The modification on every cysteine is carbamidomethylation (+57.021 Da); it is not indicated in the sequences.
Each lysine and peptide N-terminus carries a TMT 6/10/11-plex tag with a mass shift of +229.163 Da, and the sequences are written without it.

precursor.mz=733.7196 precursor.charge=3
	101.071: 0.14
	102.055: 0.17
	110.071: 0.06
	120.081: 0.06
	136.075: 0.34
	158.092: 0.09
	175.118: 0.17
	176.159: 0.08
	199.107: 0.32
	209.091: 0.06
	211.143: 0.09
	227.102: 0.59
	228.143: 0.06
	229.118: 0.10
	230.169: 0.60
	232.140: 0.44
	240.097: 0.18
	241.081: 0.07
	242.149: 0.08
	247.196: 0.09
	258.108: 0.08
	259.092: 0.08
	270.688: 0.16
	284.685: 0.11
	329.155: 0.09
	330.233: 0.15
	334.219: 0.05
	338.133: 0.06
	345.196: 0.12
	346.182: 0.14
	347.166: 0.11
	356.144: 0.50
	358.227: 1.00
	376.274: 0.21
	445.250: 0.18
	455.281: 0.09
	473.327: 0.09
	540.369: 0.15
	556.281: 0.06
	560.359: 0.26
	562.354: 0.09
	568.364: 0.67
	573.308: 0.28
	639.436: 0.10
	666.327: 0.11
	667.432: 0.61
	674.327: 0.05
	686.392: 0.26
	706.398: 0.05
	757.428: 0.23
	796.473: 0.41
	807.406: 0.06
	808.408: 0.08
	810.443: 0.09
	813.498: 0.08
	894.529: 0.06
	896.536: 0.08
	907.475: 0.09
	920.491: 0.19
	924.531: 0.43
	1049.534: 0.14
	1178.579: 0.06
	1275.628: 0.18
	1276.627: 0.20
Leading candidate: QPLVEQPEEYALQVNGR
Probability correct: 99%
Mods: only the fixed ones
Calculated mass: 2198.1534 Da
Matched intensity: 82%
Backbone bonds with an ion: 16 of 16
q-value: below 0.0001
Neutral mass: 2198.137 Da
Order not shown by the fragments: none
Peaks accounted for: 358.227 b1, 568.364 b3, 667.432 b4, 230.169 tag ion, 227.102 int PE, 356.144 int PEE, 232.140 y2, 924.531 b6, 796.473 b5, 136.075 Imm-Y, 199.107 int PE-CO, 573.308 y5, 686.392 y6, 757.428 y7, 1276.627 y11 13C, 920.491 y8, 1275.628 y11, 445.250 y4, 240.097 int EQ-H2O, 175.118 y1, 102.055 Imm-E, 540.369 a3, 330.233 a1, 101.071 Imm-Q, 346.182 y3, 1049.534 y9, 639.436 a4, 229.118 int VE, 158.092 y1-NH3, 329.155 y3-NH3, 455.281 b2, 211.143 int PL, 259.092 int EE, 242.149 int LQ, 896.536 a6, 258.108 int EQ, 241.081 int EE-H2O, 556.281 y5-NH3, 338.133 int PEE-H2O, 209.091 int PE-H2O, 1178.579 y10

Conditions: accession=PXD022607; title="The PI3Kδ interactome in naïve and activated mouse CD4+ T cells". Biological source: Mus musculus. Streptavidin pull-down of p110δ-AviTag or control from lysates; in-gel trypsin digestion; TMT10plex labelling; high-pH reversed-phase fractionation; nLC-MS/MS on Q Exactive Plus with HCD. Sample conditions: material: CD4+ T cell blasts; extract: streptavidin affinity purification; mixed: p110δ-AviTag vs control pull-down, unstimulated vs TCR-stimulated. Protease: trypsin. The measurements used Q Exactive Plus as the mass spectrometer and HCD for fragmentation.